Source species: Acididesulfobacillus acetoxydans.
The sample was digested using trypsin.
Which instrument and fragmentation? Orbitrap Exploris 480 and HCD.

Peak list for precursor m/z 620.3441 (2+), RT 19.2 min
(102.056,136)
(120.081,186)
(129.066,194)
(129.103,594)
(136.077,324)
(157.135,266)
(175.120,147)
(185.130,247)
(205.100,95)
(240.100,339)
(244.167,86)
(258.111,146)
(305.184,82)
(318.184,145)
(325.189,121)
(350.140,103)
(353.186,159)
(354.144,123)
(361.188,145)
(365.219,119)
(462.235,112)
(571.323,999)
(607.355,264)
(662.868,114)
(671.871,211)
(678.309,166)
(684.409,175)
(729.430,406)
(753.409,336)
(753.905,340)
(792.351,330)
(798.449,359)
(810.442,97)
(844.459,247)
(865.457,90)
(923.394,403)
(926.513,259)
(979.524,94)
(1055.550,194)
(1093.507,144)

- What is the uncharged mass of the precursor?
  The expression (m/z − 1.00728) × 2 evaluates to 1238.674 Da.

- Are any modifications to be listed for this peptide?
  Nope.

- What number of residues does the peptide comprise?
  11 residues.

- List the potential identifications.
    ALEQNLPIGER, 99%

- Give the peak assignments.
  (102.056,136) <E immonium>
(120.081,186) <n/a>
(129.066,194) <n/a>
(129.103,594) <n/a>
(136.077,324) <n/a>
(157.135,266) <a_2>
(175.120,147) <y_1>
(185.130,247) <b_2>
(205.100,95) <n/a>
(240.100,339) <n/a>
(244.167,86) <n/a>
(258.111,146) <n/a>
(305.184,82) <n/a>
(318.184,145) <n/a>
(325.189,121) <int. NLP>
(350.140,103) <n/a>
(353.186,159) <n/a>
(354.144,123) <n/a>
(361.188,145) <y_3>
(365.219,119) <n/a>
(462.235,112) <n/a>
(571.323,999) <y_5>
(607.355,264) <n/a>
(662.868,114) <n/a>
(671.871,211) <n/a>
(678.309,166) <n/a>
(684.409,175) <y_6>
(729.430,406) <n/a>
(753.409,336) <n/a>
(753.905,340) <n/a>
(792.351,330) <n/a>
(798.449,359) <y_7>
(810.442,97) <n/a>
(844.459,247) <n/a>
(865.457,90) <n/a>
(923.394,403) <n/a>
(926.513,259) <y_8>
(979.524,94) <n/a>
(1055.550,194) <y_9>
(1093.507,144) <n/a>

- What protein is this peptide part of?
  S-adenosyl-L-methionine-dependent methyltransferase (DEACI_2811, A0A8S0X6D3), residues 82 to 92.